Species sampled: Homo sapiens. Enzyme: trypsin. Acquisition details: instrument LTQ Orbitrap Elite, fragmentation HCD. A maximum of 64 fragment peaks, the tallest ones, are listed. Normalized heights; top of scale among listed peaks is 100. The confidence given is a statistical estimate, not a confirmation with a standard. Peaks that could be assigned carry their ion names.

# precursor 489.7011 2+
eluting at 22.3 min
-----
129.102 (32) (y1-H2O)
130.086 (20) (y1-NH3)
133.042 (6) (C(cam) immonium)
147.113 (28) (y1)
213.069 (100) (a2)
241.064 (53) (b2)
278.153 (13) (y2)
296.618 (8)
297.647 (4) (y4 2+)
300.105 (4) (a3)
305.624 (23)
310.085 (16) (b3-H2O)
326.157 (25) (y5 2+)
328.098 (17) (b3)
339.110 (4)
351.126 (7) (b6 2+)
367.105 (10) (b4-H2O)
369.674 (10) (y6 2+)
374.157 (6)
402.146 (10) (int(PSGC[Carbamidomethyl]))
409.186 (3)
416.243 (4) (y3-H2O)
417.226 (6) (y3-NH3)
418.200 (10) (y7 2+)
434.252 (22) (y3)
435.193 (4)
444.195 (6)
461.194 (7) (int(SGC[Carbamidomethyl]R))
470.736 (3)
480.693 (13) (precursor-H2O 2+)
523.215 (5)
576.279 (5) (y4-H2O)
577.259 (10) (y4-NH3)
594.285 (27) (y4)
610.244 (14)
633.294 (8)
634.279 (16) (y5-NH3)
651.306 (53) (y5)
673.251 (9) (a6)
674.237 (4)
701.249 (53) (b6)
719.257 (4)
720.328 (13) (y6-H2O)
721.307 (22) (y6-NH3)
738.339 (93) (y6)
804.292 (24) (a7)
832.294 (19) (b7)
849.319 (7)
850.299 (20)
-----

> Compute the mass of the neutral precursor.
977.388 Da; that is (m/z − 1.00728) times 2.

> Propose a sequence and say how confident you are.
C[Pyro-carbamidomethyl]PSGC[Carbamidomethyl]RMK
Est. probability: 0.90

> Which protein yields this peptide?
Fibrinogen alpha chain (FGA, P02671), residues 64 to 71.

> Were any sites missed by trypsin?
1: after R6.

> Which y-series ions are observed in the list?
y1, y2, y3, y4, y5, y6 and y7.

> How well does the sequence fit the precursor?
The expected m/z is 489.7013, making the error -0.5 ppm.